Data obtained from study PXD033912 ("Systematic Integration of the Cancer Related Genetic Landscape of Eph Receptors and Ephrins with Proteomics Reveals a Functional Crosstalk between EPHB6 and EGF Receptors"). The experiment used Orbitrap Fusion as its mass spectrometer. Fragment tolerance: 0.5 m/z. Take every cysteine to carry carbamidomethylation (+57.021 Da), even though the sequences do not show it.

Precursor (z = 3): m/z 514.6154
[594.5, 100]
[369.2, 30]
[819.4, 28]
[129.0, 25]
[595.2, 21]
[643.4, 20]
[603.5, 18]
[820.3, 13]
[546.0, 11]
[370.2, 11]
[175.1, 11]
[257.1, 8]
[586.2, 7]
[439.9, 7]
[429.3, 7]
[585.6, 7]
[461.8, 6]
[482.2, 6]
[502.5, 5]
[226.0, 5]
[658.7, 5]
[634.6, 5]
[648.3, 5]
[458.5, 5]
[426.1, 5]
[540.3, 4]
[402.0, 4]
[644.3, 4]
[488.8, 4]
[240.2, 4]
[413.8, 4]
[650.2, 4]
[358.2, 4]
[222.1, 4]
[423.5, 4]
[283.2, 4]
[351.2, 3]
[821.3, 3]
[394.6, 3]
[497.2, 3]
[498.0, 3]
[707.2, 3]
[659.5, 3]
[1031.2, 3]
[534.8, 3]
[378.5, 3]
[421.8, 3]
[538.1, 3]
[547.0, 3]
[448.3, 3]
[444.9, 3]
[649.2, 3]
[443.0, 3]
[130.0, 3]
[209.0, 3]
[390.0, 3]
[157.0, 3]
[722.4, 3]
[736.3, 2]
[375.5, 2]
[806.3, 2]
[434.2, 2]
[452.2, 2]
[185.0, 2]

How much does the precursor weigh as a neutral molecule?
Applying (m/z − 1.00728) × 3 yields 1540.824 Da.

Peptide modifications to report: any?
Yes, report phosphorylation on T10.

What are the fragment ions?
175.1 [y1], 369.2 [y3], 595.2 [y10 2+], 643.4 [y11 2+], 257.1 [b2], 129.0 [b2 2+], 452.2 [y4-H3PO4], 648.3 [y6-H3PO4], 546.0 [y10-H3PO4 2+], 240.2 [b2-NH3]

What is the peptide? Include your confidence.
KKPNATRPVT[Phospho]PPR
Assignment confidence: fairly confident, 85%
Other possibilities: KKPNAT[Phospho]RPVTPPR (doubtful, 10%)
Too few site-determining ions to place the modification firmly.

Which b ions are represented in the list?
b2.